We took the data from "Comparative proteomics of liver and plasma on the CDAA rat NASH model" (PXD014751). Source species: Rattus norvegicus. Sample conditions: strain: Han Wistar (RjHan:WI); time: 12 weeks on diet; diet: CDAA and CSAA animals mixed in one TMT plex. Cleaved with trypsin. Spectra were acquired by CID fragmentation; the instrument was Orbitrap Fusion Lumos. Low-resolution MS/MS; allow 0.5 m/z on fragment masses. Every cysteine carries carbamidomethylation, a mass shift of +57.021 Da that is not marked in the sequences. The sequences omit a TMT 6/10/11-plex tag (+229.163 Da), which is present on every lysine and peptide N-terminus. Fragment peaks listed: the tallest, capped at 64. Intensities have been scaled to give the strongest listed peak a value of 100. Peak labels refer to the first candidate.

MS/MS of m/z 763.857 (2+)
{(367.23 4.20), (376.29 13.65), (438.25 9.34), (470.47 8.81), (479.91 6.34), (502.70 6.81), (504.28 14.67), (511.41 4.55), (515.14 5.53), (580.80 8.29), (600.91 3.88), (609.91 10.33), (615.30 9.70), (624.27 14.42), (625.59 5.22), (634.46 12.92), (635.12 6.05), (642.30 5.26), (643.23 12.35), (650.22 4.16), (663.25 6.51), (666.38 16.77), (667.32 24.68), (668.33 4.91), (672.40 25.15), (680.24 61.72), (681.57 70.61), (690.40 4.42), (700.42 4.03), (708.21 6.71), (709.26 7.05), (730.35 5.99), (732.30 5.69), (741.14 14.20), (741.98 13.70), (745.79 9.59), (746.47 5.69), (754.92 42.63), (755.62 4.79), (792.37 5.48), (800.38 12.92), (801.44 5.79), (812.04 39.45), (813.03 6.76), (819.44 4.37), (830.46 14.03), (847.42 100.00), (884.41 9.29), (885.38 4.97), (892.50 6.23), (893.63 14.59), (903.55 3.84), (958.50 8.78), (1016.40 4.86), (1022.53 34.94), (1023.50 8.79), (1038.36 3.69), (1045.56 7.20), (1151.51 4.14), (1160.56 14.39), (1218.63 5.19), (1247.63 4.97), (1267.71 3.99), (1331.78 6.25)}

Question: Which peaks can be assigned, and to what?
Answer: 680.24 [y6], 884.41 [y8 +GF], 643.23 [b3 +HFE], 700.42 [b4 +G], 847.42 [b5 +F], 1045.56 [b7 +PT], 580.80 [b8 2+ +D], 1247.63 [b9 +S], 624.27 [b9 2+], 681.57 [b10 2+ +N], 663.25 [y6-NH3], 615.30 [a3], 672.40 [a4], 819.44 [a5], 1160.56 [b8 or y10], 754.92 [p-H2O 2+], 885.38 [y8 isotope]

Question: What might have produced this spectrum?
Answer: HFEGFPTDSNF 99%